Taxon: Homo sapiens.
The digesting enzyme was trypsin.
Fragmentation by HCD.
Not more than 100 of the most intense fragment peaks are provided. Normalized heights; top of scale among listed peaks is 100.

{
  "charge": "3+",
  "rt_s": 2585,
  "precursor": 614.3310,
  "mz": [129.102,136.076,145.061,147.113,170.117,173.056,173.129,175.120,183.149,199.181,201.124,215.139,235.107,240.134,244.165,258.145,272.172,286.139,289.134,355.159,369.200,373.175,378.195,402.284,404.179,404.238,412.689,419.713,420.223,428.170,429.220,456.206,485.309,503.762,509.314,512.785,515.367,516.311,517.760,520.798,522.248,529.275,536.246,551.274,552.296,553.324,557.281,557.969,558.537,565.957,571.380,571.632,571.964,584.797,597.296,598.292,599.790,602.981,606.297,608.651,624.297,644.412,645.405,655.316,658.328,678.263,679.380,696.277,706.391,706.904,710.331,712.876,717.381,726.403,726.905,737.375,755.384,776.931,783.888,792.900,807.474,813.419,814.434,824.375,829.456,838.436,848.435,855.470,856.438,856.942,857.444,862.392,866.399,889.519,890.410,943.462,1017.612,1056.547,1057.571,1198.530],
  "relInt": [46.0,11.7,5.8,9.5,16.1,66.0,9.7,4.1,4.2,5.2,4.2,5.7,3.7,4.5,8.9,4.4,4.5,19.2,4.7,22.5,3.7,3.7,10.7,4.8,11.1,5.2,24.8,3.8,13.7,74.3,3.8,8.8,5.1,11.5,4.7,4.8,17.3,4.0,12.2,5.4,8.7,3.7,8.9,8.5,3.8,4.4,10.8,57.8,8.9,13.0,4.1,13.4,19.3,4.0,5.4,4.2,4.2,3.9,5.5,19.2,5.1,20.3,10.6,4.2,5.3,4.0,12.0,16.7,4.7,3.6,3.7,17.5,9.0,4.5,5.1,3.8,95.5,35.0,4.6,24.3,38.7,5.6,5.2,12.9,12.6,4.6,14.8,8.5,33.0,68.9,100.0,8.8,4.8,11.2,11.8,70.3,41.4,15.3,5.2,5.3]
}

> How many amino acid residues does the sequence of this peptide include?
Its length is 14 residues.

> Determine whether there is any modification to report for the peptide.
Yes. To be listed: carbamidomethylation on C2.

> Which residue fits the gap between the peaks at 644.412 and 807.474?
It works out to 163.062, which fits tyrosine (Y) (residue mass 163.063).

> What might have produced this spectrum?
KC(cam)TYRDPLYEIVRK
Confidence: near certain

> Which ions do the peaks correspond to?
{"857.444": "y13^2+i", "856.942": "y13^2", "129.102": "y1-H2O", "1017.612": "y8", "807.474": "y6", "776.931": "y12^2", "412.689": "b6^2", "644.412": "y5", "571.964": "y13^3+i", "608.651": "precursor-NH3^3", "515.367": "y4", "848.435": "y13-NH3^2", "571.632": "y13^3", "824.375": "b6", "517.760": "b8^2", "136.076": "Imm-Y", "404.179": "b6-NH3^2", "147.113": "y1", "536.246": "TYRD internal", "404.238": "y6^2", "726.905": "y11^2+i", "402.284": "y3", "289.134": "b2", "509.314": "y8^2", "726.403": "y11^2"}